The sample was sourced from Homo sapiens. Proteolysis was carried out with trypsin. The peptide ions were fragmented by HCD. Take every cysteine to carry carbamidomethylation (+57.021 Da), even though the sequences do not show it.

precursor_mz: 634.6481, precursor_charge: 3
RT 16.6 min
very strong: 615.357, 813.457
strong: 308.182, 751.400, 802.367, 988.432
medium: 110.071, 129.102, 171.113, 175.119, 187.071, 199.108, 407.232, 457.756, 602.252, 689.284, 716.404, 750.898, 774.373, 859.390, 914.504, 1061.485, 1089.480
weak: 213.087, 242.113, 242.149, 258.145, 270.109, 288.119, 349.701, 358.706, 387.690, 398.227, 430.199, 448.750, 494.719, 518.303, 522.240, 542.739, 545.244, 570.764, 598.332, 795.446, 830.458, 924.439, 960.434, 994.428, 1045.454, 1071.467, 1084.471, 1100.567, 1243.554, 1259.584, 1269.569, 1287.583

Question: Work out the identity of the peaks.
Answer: 175.119 [y1+], 518.303 [y5+], 615.357 [y6+], 308.182 [y6++], 716.404 [y7+], 358.706 [y7++], 813.457 [y8+], 407.232 [y8++], 914.504 [y9+], 457.756 [y9++], 1100.567 [y11+], 602.252 [b6+], 689.284 [b7+], 802.367 [b8+], 859.390 [b9+], 988.432 [b10+], 494.719 [b10++], 1089.480 [b11+], 545.244 [b11++], 1287.583 [b13+], 598.332 [y6-NH3+], 349.701 [y7-H2O++], 795.446 [y8-H2O+], 398.227 [y8-H2O++], 448.750 [y9-H2O++], 1071.467 [b11-H2O+], 1269.569 [b13-H2O+], 774.373 [a8+], 960.434 [a10+], 1061.485 [a11+], 1259.584 [a13+], 171.113 [IG internal], 187.071 [GE internal], 199.108 [TP internal], 258.145 [SIG internal], 270.109 [GET-H2O internal], 288.119 [GET internal]

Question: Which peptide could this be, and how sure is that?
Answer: TDRGGDSIGETPTPGASKR
Match confidence: 99%

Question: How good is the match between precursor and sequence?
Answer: The calculated m/z comes out at 634.6486, for an error of -0.7 ppm.